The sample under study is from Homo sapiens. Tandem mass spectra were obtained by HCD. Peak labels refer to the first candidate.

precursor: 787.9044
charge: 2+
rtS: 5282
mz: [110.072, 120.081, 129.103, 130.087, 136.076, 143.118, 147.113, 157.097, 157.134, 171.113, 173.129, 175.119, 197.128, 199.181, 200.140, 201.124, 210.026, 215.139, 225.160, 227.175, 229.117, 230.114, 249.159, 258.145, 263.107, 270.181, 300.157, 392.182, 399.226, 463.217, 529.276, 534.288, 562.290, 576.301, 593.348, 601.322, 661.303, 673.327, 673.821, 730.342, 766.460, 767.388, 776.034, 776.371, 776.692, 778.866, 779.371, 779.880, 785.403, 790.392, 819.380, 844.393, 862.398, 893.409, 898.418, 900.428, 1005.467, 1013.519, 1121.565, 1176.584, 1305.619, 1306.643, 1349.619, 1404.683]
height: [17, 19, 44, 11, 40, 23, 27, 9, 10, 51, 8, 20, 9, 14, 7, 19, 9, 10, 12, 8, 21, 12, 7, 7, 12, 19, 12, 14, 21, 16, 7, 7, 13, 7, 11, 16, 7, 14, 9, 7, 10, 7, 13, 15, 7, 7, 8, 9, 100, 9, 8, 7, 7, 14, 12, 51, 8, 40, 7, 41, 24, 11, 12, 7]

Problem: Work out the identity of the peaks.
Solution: {"y1 +K": 147.113, "y5": 601.322, "y7 +PS": 785.403, "y8 +D": 900.428, "y9 +L": 1013.519, "y10 +Y": 1176.584, "y11 +E": 1305.619, "y12 +V": 1404.683, "b2 +VA": 171.113, "b3 +V": 270.181, "b4 +E": 399.226, "b5 +Y": 562.290, "b7 +LD": 790.392, "y1-H2O": 129.103, "y1-NH3": 130.087, "y2-H2O": 258.145, "y7-H2O": 767.388, "a2": 143.118, "internal-VE-CO": 201.124, "internal-VE": 229.117, "internal-AVE": 300.157, "internal-VEY": 392.182, "internal-AVEY": 463.217, "immonium Y": 136.076}

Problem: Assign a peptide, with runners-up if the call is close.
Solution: VAVEYLDPSPEVQ(deam)K
Est. probability: 0.99

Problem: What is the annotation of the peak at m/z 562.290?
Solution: The signal at m/z 562.290 corresponds to b5, namely the first 5 residues (VAVEY), charge 1+.

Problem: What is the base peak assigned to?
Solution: m/z 785.403 is labelled y7, which refers to the last 7 residues (PSPEVQK), charge 1+.

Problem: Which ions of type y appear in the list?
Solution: y1, y5, y7, y8, y9, y10, y11 and y12.